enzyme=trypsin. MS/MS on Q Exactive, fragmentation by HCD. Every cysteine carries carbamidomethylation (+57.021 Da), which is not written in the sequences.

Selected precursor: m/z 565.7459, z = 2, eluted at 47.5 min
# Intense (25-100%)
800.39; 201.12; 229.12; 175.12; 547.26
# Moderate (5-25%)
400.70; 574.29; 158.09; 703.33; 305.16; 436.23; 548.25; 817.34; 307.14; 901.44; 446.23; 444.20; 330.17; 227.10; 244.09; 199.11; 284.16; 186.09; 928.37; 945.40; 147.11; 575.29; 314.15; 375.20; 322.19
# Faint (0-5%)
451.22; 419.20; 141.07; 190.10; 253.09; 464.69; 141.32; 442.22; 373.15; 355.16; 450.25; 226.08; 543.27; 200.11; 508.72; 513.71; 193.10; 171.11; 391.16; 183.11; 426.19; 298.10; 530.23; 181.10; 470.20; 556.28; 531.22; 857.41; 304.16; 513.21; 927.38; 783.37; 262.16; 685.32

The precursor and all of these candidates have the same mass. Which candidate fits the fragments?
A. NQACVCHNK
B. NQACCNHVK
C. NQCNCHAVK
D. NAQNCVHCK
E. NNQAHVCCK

The peptide is NAQNCVHCK (D).

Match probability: 0.99
Peak annotations: 147.11 y1, 158.09 a2, 186.09 b2, 307.14 y2, 314.15 b3, 426.19 y3-18, 444.20 y3, 464.69 y7-17^2+, 508.72 y8^2+, 543.27 y4, 817.34 y6, 928.37 y7-17, 945.40 y7